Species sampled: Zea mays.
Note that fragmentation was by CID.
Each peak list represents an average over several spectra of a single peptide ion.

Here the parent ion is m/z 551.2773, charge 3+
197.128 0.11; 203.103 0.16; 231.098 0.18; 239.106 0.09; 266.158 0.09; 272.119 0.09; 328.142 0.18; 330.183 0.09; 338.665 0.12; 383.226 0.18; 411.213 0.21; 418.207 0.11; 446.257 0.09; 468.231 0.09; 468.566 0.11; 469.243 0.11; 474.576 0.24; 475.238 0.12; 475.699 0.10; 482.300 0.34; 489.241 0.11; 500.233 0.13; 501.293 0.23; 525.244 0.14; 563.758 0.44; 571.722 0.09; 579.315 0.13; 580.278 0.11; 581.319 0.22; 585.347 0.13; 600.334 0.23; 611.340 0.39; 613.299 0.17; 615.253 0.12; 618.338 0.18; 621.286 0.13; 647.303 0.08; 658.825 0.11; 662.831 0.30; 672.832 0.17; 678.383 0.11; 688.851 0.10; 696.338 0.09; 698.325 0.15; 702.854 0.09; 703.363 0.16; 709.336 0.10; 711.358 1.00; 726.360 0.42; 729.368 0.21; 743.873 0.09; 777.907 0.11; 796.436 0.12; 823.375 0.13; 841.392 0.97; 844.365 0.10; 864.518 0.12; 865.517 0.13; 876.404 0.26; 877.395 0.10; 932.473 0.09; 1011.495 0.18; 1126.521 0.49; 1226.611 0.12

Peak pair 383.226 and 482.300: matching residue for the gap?
It works out to 99.074, which fits valine (V) (residue mass 99.068).

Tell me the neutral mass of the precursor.
The m/z less the proton mass (1.00728), all multiplied by 3, is 1650.810 Da.

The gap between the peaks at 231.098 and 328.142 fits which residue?
With a residue mass of 97.053, proline (P) matches the gap of 97.044.

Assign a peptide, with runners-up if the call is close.
TEPVVDGLDDEVVHK
Confidence: very strong

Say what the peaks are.
mz,ion
197.128,internal PV
203.103,a2
231.098,b2
266.158,y2-H2O
272.119,internal VDG
328.142,b3
383.226,y3
411.213,internal PVVD
468.231,internal PVVDG
474.576,y13+++
482.300,y4
563.758,y10++
581.319,internal PVVDGL
611.340,y5
613.299,y11++
662.831,y12++
698.325,b7
702.854,y13-NH3++
703.363,y13-NH3++ M+1
709.336,y6-NH3
711.358,y13++
726.360,y6
823.375,y7-H2O
841.392,y7
1011.495,y9
1126.521,y10